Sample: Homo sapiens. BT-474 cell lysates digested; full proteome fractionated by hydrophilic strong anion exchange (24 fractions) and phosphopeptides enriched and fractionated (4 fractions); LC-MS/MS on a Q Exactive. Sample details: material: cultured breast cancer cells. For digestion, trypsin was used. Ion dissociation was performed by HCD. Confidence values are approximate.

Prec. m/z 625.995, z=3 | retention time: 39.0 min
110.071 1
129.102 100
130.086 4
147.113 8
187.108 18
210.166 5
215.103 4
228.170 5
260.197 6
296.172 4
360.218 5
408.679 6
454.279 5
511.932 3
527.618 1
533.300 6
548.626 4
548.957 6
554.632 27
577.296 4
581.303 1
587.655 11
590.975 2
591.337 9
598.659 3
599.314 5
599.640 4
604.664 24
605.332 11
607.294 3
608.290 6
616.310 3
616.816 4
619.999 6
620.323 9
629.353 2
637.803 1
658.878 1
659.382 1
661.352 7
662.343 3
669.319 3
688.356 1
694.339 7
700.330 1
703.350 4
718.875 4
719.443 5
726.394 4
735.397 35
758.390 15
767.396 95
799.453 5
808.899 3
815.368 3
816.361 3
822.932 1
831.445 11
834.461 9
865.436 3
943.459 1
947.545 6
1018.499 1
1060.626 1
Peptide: DVKPDNM[Oxidation]LLDKHGHLK
How sure: confident, 99%
Mods: oxidation on M7 | Elemental formula: C81H134N24O25S | Intensity explained: 82% | Bond coverage: 14 of 15 | From protein: Rho-associated protein kinase 2 (ROCK2, O75116) | Position in protein: 214-229 | Taxon: Homo sapiens | Observed mass: 1874.963 Da | Order not fixed by the main ion series: G13-H14
Peak labels: y1 147.113, y2 260.197, y4 454.279, y5 591.337, y5^2 296.172, y6^2 360.218, y7 834.461, y8 947.545, y9 1060.626, y11^2 661.352, y12^2 718.875, y13^2 767.396, y13^3 511.932, y14^2 831.445, y14^3 554.632, y15^3 587.655, b2 215.103, b6 669.319, b7 816.361, b7^2 408.679, b14^2 808.899, b15^2 865.436, y1-18 129.102, y1-17 130.086, y11-64^2 629.353, y13-64^2 735.397, y13-18^2 758.390, y14-17^2 822.932, b12-17^2 703.350, a2 187.108, parent-64^3 604.664, parent-18^3 619.999, parent-17^3 620.323, int. VK 228.170, int. PDNM[Oxidation]LL 700.330, imm. H 110.071